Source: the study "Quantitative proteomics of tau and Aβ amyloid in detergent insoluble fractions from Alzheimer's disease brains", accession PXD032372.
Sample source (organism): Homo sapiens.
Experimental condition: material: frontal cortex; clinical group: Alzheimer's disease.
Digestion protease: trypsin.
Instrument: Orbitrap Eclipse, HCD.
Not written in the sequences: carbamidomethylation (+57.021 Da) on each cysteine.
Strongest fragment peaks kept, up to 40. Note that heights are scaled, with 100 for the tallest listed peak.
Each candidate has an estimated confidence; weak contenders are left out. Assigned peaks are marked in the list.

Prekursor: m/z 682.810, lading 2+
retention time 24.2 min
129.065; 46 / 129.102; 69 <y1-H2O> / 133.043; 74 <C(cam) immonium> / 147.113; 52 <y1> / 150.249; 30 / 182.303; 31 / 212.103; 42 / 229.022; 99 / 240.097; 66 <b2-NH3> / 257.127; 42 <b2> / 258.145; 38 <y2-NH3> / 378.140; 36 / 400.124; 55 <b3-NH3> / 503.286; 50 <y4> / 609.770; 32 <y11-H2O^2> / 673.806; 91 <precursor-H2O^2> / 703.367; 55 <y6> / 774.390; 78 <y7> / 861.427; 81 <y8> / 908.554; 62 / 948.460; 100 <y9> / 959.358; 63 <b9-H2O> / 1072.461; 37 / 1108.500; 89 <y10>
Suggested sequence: QQCSSAAEDLQK
Assignment confidence: 99%
Mods: only the fixed ones; Calculated monoisotopic mass: 1363.6038 Da; Matched intensity: 73%; Bonds covered: 7 of 11; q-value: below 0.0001; Observed mass: 1363.605 Da